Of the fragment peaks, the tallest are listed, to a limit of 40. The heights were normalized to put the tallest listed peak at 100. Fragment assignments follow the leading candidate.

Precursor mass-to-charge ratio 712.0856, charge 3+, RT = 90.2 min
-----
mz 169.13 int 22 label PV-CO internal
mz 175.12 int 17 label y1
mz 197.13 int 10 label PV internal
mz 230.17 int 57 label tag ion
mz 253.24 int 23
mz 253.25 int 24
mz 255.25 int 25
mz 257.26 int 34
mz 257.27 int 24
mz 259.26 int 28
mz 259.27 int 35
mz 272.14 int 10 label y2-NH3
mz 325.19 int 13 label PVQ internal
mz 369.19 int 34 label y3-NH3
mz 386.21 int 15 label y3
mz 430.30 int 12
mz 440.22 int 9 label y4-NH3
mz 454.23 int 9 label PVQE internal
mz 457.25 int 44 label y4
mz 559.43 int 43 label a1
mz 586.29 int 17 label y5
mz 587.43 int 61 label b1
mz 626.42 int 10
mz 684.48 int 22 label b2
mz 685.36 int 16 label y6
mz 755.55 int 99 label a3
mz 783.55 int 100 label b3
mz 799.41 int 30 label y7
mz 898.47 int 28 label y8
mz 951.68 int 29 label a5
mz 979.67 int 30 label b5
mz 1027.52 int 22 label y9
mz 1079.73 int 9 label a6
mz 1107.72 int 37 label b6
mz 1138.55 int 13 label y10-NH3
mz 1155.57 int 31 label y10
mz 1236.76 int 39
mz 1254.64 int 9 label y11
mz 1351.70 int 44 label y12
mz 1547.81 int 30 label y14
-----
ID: (tmt)-K(tmt)PVPVQEVNVEAPNR
Probability: 99%
Modifications: a TMT 6/10/11-plex tag on the N-terminus and a TMT 6/10/11-plex tag on K1 | Explained intensity: 78% | Species: Mytilus galloprovincialis

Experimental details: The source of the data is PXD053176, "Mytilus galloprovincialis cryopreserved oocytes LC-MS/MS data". Organism of origin: Mytilus galloprovincialis. Recorded for this sample: material: oocytes; multiplexed conditions: seawater control, DMSO 1.5 M, ethylene glycol 1.5 M, each cryoprotectant with flash freezing or monitored slow freezing; fraction: 5. The peptides result from digestion with trypsin. Spectra from LTQ Orbitrap Elite.